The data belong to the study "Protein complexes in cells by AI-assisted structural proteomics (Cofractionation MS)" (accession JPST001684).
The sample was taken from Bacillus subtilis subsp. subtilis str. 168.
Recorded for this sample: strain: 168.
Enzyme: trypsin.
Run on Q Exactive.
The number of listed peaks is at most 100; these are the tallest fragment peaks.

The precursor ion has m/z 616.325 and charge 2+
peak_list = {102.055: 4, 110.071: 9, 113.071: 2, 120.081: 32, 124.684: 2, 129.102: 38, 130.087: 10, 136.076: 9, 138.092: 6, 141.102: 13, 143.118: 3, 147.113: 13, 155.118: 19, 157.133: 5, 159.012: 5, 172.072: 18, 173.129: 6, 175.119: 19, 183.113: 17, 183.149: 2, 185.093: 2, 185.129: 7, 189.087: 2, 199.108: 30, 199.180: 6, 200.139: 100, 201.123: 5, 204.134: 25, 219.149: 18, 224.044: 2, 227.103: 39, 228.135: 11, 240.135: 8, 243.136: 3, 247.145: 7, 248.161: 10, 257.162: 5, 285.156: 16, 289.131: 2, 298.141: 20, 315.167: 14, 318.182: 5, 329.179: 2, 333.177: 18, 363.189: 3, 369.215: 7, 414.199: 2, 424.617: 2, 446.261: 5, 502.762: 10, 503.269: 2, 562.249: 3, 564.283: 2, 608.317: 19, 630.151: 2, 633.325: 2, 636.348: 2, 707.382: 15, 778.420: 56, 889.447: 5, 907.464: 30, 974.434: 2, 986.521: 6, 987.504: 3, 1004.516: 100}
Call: NIPEAVTNAFR
Estimated confidence: near certain, 99%
Other contenders: none
PTMs: none; Calculated mass: 1230.6357 Da; Matched intensity: 61%; Backbone bonds with an ion: 6 of 10; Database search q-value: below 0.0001
Fragment annotation: 175.119 y1 | 608.317 y5 | 707.382 y6 | 778.420 y7 | 907.464 y8 | 1004.516 y9 | 502.762 y9++ | 228.135 b2 | 889.447 y8-H2O | 200.139 a2 | 173.129 int VT-CO | 183.113 int VT-H2O | 199.108 int PE-CO | 201.123 int VT | 227.103 int PE | 298.141 int PEA | 315.167 int VTN | 102.055 Imm-E | 120.081 Imm-F